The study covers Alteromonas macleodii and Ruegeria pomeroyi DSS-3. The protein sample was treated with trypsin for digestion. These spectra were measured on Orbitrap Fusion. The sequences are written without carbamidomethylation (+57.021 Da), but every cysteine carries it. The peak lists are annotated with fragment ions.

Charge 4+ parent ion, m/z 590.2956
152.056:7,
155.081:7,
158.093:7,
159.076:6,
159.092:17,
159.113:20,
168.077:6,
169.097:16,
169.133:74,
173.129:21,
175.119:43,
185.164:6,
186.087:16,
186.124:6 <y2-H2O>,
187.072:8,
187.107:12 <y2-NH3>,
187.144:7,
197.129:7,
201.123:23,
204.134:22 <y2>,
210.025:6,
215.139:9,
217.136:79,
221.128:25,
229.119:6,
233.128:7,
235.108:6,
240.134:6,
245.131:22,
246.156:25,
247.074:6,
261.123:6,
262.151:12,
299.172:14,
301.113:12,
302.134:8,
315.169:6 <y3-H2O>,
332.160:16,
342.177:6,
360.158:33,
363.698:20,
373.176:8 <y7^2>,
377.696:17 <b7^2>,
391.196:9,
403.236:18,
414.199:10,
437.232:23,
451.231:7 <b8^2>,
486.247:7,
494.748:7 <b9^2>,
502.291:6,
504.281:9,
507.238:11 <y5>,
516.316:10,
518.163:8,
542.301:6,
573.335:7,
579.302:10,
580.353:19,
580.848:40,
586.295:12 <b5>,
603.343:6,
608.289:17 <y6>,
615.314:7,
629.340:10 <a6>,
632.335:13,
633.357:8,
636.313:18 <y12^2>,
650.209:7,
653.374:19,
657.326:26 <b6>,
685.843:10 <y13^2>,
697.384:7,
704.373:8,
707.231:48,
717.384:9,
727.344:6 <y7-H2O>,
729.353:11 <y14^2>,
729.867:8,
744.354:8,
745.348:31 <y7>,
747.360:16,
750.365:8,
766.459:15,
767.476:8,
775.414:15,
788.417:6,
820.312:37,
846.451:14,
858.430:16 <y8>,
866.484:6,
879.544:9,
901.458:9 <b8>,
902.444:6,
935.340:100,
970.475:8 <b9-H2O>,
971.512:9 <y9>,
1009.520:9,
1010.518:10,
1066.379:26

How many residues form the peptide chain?
22 residues in total.

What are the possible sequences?
DKRGEAPFSVDANLLHTSSEGK
Confidence: high, 99%

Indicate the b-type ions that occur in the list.
b5, b6, b7, b8 and b9.

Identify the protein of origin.
Argininosuccinate synthase (argG, Q5LWG3, Ruegeria pomeroyi), residues 173 to 194.

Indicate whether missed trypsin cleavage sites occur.
Missed after K2 and R3; count 2.

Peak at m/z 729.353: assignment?
Peak at m/z 729.353, assigned y14^2: the last 14 residues (SVDANLLHTSSEGK), charge 2+.